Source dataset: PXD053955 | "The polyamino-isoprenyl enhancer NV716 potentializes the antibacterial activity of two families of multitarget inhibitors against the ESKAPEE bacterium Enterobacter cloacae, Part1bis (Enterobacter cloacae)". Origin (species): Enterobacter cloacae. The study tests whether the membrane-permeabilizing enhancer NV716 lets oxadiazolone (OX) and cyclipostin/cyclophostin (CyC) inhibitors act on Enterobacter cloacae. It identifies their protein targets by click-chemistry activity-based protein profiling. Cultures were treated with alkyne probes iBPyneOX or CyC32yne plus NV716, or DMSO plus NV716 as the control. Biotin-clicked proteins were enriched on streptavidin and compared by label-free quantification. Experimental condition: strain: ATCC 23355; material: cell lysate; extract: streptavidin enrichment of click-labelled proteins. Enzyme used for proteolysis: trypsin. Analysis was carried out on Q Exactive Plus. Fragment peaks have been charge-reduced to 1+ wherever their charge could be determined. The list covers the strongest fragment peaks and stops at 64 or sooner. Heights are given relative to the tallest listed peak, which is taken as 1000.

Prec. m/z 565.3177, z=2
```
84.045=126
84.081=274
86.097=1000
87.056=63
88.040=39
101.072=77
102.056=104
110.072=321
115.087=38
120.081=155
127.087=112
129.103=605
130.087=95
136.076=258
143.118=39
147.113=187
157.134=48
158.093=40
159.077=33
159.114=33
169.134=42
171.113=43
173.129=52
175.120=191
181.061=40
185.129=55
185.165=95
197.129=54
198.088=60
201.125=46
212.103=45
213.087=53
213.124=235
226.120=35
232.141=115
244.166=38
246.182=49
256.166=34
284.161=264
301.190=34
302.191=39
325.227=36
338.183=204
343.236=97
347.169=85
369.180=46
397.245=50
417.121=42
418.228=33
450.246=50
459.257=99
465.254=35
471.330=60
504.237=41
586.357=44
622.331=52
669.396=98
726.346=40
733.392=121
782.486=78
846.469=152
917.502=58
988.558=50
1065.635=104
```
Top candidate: (+27.99)-IAALM(+15.99)DKPVK
Certainty: 0.90
Modifications: formylation on the N-terminus and oxidation on M5 | Bond coverage: 9 of 9 | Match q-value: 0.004 | Observed mass: 1128.621 Da
Annotated peaks: 84.081 imm(K-NH3), 86.097 imm(L/I), 88.040 imm(D), 129.103 y(1)-H2O, 130.087 y(1)-NH3, 147.113 y(1), 185.129 a(2), 213.124 b(2), 246.182 y(2), 256.166 a(3), 284.161 b(3), 343.236 y(3), 397.245 b(4), 459.257 y(8)++, 471.330 y(4), 586.357 y(5), 669.396 y(6)-CH4SO, 733.392 y(6), 846.469 y(7), 988.558 y(9)